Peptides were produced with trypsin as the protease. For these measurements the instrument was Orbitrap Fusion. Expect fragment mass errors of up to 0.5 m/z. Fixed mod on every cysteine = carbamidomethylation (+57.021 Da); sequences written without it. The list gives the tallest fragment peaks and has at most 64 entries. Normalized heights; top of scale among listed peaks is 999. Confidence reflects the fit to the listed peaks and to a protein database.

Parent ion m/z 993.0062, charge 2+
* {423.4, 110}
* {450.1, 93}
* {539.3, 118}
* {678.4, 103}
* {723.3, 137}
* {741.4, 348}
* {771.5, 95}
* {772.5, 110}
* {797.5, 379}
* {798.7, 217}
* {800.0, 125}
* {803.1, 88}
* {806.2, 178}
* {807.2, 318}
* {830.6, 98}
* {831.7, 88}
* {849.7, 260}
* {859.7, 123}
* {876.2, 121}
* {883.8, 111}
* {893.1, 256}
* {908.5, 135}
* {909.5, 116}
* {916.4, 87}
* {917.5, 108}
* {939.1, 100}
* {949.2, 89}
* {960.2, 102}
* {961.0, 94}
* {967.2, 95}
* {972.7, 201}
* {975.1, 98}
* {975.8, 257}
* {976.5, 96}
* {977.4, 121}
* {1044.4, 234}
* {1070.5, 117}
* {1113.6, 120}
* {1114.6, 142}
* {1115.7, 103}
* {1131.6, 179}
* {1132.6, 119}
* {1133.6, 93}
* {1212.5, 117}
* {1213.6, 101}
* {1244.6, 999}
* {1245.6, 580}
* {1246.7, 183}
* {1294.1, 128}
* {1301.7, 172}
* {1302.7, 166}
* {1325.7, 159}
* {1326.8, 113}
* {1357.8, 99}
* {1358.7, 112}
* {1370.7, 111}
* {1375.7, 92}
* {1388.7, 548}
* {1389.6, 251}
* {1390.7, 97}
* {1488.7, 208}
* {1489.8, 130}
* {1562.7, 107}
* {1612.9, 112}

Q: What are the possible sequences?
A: ISSPIVSGLSQGSGEYFTR
Estimated confidence: high, 99%

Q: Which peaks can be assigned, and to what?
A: 1244.6 = y11 | 1245.6 = y11 isotope | 1388.7 = y13 | 741.4 = b8 | 849.7 = y16++ | 893.1 = y17++ | 1389.6 = y13 isotope | 1044.4 = y9 | 1131.6 = y10 | 1301.7 = y12 | 1302.7 = y12 isotope | 1114.6 = y10-NH3 | 723.3 = b8-H2O | 1113.6 = y10-H2O | 1132.6 = y10 isotope | 1370.7 = y13-H2O | 423.4 = y3 | 772.5 = y6 | 1562.7 = b16 | 1115.7 = y10-NH3 isotope | 916.4 = y8

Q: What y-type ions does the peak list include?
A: y3, y6, y8, y9, y10, y11, y12, y13, y16 and y17.